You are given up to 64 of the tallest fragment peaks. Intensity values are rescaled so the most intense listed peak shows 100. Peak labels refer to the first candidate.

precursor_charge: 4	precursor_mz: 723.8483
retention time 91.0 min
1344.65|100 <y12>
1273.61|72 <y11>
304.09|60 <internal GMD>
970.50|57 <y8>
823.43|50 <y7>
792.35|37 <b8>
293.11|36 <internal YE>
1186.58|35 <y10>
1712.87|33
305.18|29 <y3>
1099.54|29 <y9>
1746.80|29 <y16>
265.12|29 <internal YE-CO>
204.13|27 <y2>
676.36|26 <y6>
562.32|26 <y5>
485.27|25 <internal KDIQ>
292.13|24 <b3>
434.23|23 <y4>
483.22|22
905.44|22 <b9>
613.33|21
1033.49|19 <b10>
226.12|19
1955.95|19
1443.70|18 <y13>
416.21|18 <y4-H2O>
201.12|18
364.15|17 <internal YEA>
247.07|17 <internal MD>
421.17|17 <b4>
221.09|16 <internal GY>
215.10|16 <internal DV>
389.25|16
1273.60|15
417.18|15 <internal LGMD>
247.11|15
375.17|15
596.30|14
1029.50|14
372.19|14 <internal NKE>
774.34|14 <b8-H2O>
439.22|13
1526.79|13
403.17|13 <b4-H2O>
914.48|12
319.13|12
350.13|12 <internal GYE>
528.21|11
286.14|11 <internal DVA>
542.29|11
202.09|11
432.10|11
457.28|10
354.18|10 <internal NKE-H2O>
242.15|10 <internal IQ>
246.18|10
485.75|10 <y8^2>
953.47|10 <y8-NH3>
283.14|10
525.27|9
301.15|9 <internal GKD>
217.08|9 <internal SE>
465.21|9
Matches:
* AGYEAGKDIQLGMDVASSEFFNKETGK (prob. 99%)
PTMs: none
Mass error: -0.2 ppm
Explained intensity: 74%
Cleavages seen: 18 of 26
From protein: Enolase (eno, A0A0B6AWN1)
Protein positions: 229-255
Neutral mass: 2891.364 Da
Residues the ladder does not order: A1-Y3, A5-D8, G12-D14, G26-K27

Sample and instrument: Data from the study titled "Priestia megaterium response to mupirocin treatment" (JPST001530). The sample was sourced from Priestia megaterium NBRC 15308 = ATCC 14581. Proteomic analysis of Priestia megaterium cells on a Q Exactive mass spectrometer. Sample details: strain: NBRC 15308 (ATCC 14581). Protease used: trypsin. Analysis was carried out on Q Exactive.